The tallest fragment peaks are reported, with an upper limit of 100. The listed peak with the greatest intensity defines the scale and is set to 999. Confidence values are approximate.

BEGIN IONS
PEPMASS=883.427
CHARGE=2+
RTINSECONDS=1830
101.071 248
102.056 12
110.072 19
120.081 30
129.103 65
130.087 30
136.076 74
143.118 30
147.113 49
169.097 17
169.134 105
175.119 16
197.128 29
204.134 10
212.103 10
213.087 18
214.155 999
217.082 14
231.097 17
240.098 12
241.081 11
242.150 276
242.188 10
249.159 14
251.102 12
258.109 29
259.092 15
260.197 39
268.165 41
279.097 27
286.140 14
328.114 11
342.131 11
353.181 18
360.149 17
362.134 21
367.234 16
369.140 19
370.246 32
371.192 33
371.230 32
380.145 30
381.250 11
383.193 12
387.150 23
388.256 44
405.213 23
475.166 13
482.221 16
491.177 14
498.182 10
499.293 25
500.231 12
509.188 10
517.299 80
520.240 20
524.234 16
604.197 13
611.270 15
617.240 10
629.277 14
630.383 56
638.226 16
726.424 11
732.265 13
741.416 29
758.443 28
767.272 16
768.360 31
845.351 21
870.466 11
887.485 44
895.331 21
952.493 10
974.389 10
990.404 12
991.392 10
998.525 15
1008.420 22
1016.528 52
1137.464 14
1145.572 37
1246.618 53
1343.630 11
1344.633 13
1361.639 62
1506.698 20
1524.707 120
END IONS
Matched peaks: {"y1": 147.113, "y2": 260.197, "y3": 388.256, "y4": 517.299, "y5": 630.383, "y6": 758.443, "y7": 887.485, "y8": 1016.528, "y9": 1145.572, "y10": 1246.618, "y11": 1361.639, "y12": 1524.707, "b2": 242.150, "b3": 405.213, "b4": 520.240, "b8": 1008.420, "y1-H2O": 129.103, "y1-NH3": 130.087, "y2-H2O": 242.188, "y3-H2O": 370.246, "y3-NH3": 371.230, "y4-H2O": 499.293, "y6-NH3": 741.416, "y8-H2O": 998.525, "y11-H2O": 1343.630, "y12-H2O": 1506.698, "b8-H2O": 990.404, "a1": 101.071, "a2": 214.155, "int TE-H2O": 213.087, "int DT": 217.082, "int TE": 231.097, "int EQ-H2O": 240.098, "int EE-H2O": 241.081, "int YD-CO": 251.102, "int EQ": 258.109, "int EE": 259.092, "int YD": 279.097, "int EQL-H2O": 353.181, "int YDT-H2O": 362.134, "int EEQ-H2O": 369.140, "int EQL": 371.192, "int YDT": 380.145, "int EEQ": 387.150, "int DTEE": 475.166, "int YDTE": 509.188, "imm(E)": 102.056, "imm(Y)": 136.076, "y11-H2O iso1": 1344.633}
Top candidate: (+57.02)-AIYDTEEEQLEQLK
Assignment confidence: tentative, 55%
Lower-ranked matches: anything else (tentative, 45%)

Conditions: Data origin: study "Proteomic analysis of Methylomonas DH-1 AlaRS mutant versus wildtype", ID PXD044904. Organism of origin: Methylomonas sp. The sample: strain: DH-1; material: cells; medium: nitrate mineral salts medium with 20% methane. Digestion protease: trypsin. These are HCD spectra acquired on Q Exactive Plus.